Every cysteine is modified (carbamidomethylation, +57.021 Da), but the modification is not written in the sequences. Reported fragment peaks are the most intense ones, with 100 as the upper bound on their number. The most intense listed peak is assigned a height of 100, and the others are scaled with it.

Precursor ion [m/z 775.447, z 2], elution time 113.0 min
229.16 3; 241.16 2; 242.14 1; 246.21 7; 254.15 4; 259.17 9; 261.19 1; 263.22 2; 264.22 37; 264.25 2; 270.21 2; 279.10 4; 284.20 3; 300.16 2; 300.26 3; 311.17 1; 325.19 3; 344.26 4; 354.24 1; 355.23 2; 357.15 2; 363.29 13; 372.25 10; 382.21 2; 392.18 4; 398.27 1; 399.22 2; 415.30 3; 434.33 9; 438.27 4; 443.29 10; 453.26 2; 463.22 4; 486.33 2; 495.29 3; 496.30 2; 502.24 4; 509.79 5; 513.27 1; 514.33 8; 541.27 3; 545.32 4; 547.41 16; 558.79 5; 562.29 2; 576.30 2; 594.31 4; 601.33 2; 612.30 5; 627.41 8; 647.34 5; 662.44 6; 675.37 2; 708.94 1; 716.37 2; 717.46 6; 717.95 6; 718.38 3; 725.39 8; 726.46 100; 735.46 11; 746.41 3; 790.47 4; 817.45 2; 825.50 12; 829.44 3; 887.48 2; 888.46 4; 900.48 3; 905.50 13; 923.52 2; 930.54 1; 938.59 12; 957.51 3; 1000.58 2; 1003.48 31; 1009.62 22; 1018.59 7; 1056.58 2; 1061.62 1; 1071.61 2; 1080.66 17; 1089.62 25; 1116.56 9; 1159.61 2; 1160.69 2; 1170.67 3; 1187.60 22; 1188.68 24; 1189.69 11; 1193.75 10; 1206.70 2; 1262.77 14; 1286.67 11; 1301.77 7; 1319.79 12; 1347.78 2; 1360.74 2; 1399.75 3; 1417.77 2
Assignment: K(+4.03)GS(+79.97)LAALYDLAVLK(+4.03) - secure
Mods: a SILAC label on K1, phosphorylation on S3 and a SILAC label on K14
Cleavages seen: 13 of 13
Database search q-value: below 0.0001
Source protein: Nuclear factor related to kappa-B-binding protein (NFRKB, Q6P4R8)
Location: 296-309
Protein's organism: Homo sapiens
Measured neutral mass: 1548.879 Da
Stretches of unproven order: none
Identified fragments:
246.21	y2-H2O+
259.17	b3-H3PO4+
264.22	y2+
279.10	int(YD)
284.20	int(LAV)
300.16	int(DLA)
357.15	b3+
363.29	y3+
372.25	b4-H3PO4+
392.18	int(LYD)
399.22	int(DLAV)
434.33	y4+
443.29	b5-H3PO4+
453.26	b9-H3PO4++
463.22	int(ALYD)
496.30	y9-H2O++
502.24	b9++
509.79	b10-H3PO4++
513.27	a5+
514.33	b6-H3PO4+
541.27	b5+
545.32	b11-H3PO4++
547.41	y5+
558.79	b10++
594.31	b11++
612.30	b6+
627.41	b7-H3PO4+
662.44	y6+
725.39	b7+
726.46	precursor-H3PO4++
790.47	b8-H3PO4+
825.50	y7+
888.46	b8+
905.50	b9-H3PO4+
938.59	y8+
1003.48	b9+
1009.62	y9+
1018.59	b10-H3PO4+
1080.66	y10+
1089.62	b11-H3PO4+
1116.56	b10+
1159.61	a11+
1187.60	b11+
1193.75	y11+
1262.77	y12-H3PO4+
1286.67	b12+
1301.77	b13-H3PO4+
1319.79	y13-H3PO4+
1360.74	y12+
1399.75	b13+
1417.77	y13+

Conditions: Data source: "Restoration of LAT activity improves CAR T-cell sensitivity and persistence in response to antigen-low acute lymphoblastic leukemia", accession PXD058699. The sample under study is from Homo sapiens. Recorded for this sample: strain: Jurkat (CD22BBz CAR clone) co-incubated with NALM6; material: cells; time: 15 min co-incubation; extract: phosphopeptides (TiO2 and Fe-NTA enrichment); fraction: high pH fraction 5. Peptides were generated by digestion with trypsin. The fragmentation method was HCD, and the measurements were made on Q Exactive HF-X.